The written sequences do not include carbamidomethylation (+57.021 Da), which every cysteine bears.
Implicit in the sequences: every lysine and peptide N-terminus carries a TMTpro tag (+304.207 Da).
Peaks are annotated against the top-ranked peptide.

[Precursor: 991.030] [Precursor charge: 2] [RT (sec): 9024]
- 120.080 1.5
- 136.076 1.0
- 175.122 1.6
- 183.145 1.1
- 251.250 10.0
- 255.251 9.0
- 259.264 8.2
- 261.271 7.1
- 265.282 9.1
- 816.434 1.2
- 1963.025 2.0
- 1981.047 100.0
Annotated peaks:
175.122 y1
816.434 b4
1981.047 parent
120.080 immonium F
136.076 immonium Y
Rank 1: YSNFVSFPLYLNGR (weak, 60%)
Neutral mass: 1980.045 Da

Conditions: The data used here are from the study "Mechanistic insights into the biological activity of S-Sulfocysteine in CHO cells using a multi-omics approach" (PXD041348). The sample originates from Cricetulus griseus. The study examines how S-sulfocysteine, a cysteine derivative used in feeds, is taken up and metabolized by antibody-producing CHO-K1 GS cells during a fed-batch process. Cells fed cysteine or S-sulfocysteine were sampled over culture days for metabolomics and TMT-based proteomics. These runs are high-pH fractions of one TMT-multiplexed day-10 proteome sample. Sample details: run type: fraction series; strain: CHO-K1 GS; material: cells; extract: tryptic peptides, high pH reversed-phase fraction; fraction: fraction 4. The protein sample was treated with trypsin for digestion. The instrument used was timsTOF Pro.